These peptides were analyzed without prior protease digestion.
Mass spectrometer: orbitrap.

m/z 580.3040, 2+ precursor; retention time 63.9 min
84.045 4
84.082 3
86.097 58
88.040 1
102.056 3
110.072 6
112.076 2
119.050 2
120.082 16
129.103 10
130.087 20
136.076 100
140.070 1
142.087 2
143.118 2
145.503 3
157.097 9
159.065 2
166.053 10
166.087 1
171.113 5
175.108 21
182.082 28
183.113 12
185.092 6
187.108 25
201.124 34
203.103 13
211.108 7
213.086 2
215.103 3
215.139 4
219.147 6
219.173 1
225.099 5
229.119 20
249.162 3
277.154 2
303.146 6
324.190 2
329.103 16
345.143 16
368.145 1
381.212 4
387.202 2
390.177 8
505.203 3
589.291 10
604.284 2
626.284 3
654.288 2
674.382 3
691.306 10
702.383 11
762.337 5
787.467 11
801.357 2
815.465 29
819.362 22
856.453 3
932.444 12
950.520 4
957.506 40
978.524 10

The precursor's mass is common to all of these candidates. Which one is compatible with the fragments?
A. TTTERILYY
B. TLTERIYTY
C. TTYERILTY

Pick A, TTTERILYY.

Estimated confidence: 0.99
Peak identities:
84.045 → Imm-E-H2O
86.097 → Imm-L/I
102.056 → Imm-E
136.076 → Imm-Y
175.108 → a2
182.082 → y1
185.092 → b2-H2O
203.103 → b2
249.162 → int(LY-CO)
277.154 → int(LY)
345.143 → y2
387.202 → int(TER)
589.291 → b5
674.382 → a6
702.383 → b6
787.467 → a7
815.465 → b7
856.453 → y6
957.506 → y7
978.524 → b8